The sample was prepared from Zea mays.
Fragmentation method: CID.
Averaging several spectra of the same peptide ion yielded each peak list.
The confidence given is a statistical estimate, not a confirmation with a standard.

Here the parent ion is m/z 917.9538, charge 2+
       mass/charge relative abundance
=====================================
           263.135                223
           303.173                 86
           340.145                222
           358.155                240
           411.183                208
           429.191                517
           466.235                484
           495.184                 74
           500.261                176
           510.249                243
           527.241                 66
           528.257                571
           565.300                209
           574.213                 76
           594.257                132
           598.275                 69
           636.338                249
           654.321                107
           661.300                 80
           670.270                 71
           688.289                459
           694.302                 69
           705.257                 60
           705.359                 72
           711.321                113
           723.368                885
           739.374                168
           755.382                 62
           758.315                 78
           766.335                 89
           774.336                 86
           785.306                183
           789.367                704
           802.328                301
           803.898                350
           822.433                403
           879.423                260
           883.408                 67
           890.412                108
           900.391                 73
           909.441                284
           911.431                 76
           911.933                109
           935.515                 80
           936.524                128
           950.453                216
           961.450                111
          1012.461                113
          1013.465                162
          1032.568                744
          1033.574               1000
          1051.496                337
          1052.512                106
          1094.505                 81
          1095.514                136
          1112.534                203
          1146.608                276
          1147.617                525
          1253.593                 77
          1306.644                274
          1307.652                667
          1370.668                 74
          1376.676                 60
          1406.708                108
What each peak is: 263.135 -> internal VY, 303.173 -> y2, 340.145 -> b3-H2O, 358.155 -> b3, 411.183 -> b4-H2O, 429.191 -> b4, 466.235 -> y3, 500.261 -> a5, 510.249 -> b5-H2O, 528.257 -> b5, 565.300 -> y4, 636.338 -> y5, 654.321 -> y11^2, 670.270 -> b6-H2O, 688.289 -> b6, 705.359 -> y6-H2O, 723.368 -> y6, 739.374 -> y13^2, 785.306 -> b7-H2O, 803.898 -> y14^2, 822.433 -> y7, 900.391 -> b8, 909.441 -> precursor-NH3^2, 935.515 -> y8, 1013.465 -> b9, 1032.568 -> y9, 1094.505 -> b10-H2O, 1095.514 -> b10-NH3, 1112.534 -> b10, 1147.617 -> y10, 1307.652 -> y11, 1406.708 -> y12
Best hit: EVEAVC[+57.0215]N[+0.9840]PIVSAVYQR
Reliability: 0.99
Theoretical neutral mass: 1833.8931 Da; Intensity explained: 63%; Backbone bonds with an ion: 13 of 15; Order taken from the database: E1-V2, Q15-R16